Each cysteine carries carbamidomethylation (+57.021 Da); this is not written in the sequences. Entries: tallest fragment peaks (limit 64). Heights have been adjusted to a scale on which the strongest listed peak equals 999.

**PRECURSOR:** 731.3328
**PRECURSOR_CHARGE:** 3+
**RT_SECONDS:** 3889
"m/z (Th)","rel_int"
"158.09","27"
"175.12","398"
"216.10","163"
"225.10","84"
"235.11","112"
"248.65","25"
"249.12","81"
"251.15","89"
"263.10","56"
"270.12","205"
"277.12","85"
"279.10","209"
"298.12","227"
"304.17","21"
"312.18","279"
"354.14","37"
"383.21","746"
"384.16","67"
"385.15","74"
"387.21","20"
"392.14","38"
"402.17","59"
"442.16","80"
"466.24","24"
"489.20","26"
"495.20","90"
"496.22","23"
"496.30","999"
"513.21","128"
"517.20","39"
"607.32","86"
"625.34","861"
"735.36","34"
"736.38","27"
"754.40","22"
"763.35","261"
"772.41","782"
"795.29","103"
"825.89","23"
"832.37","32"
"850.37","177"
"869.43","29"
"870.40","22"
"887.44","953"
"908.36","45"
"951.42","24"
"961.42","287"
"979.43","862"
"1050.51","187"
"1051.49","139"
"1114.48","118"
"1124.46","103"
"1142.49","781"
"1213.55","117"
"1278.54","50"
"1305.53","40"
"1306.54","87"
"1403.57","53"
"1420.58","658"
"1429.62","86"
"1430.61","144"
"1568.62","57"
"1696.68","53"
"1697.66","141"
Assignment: (pyro)-QWSQIHSEYYDFEIAHR (near certain)
Chemical formula: C101H134N26O30
Monoisotopic mass: 2190.9759 Da
Error: +0.3 ppm
Cleavages seen: 14 of 16
Protein's organism: Sordaria macrospora
Order taken from the database: Q1-W2, I5-H6
Ion assignments: 158.09 y1-NH3, 175.12 y1, 216.10 internal-SQ, 225.10 internal-HS, 235.11 internal-DF-CO, 248.65 y4++, 249.12 internal-FE-CO, 251.15 internal-IH, 263.10 internal-DF, 270.12 a2, 277.12 internal-FE, 279.10 internal-YD, 298.12 b2, 304.17 y5-H2O++, 312.18 y2, 354.14 internal-HSE, 383.21 y3, 384.16 internal-WSQ-H2O, 385.15 b3, 392.14 internal-DFE, 402.17 internal-WSQ, 442.16 internal-YYD, 466.24 internal-SQIH, 495.20 b4-H2O, 496.30 y4, 513.21 b4, 517.20 internal-HSEY, 607.32 y5-H2O, 625.34 y5, 735.36 a6, 754.40 y6-H2O, 763.35 b6, 772.41 y6, 832.37 b7-H2O, 850.37 b7, 869.43 y7-H2O, 870.40 y7-NH3, 887.44 y7, 961.42 b8-H2O, 979.43 b8, 1050.51 y8, 1142.49 b9, 1213.55 y9, 1420.58 b11, 1429.62 y11, 1696.68 b13

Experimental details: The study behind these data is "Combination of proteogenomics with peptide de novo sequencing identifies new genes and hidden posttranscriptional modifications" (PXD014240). Sample from Sordaria macrospora. Sample conditions: strain: R19027 (wild type); genotype: wild type; genome: PRJNA391581; material: mycelium; time: 7 days; medium: BMM liquid medium; method: trypsin digestion, pH 8. Protein digestion was performed with trypsin.